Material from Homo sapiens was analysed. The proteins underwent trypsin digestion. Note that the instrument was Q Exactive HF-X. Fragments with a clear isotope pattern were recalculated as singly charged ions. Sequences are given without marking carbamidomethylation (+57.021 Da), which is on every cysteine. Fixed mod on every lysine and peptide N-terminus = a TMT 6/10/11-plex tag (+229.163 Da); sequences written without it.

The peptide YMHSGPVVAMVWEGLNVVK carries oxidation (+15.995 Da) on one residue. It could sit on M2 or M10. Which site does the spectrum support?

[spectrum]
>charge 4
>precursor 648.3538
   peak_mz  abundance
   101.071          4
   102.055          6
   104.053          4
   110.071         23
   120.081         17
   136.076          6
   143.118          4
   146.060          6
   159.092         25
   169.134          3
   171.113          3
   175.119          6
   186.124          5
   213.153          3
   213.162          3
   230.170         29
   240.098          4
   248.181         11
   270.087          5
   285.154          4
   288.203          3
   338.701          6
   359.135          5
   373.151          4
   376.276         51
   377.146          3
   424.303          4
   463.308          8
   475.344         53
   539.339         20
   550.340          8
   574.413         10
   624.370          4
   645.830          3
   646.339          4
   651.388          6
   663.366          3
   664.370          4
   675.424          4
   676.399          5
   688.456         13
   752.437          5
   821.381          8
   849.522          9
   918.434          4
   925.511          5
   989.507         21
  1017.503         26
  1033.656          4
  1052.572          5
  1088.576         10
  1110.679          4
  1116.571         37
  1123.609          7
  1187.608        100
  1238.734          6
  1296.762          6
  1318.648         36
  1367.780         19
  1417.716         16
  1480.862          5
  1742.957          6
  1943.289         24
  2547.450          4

Assigned site M2: YM[+15.9949]HSGPVVAMVWEGLNVVK. Looking at b(7) at 1017.503, b(8) at 1116.571 and b(9) at 1187.608, the match is with M2, not with M10.

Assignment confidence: confident
Annotated peaks:
ion	m/z
b(9)	1187.608
y(2)	475.344
y(1)	376.276
b(8)	1116.571
b(10)	1318.648
intact tag	230.170
b(7)	1017.503
imm. W	159.092
imm. H	110.071
a(7)	989.507
b(11)	1417.716
y(4)	688.456
y(3)	574.413
a(8)	1088.576
b(5)	821.381
b(9)-64	1123.609
imm. Y	136.076
imm. E	102.055
b(8)-64	1052.572
b(6)	918.434
WEG internal	373.151
VA-28 internal	143.118
GLN internal	285.154
imm. M	104.053
VA internal	171.113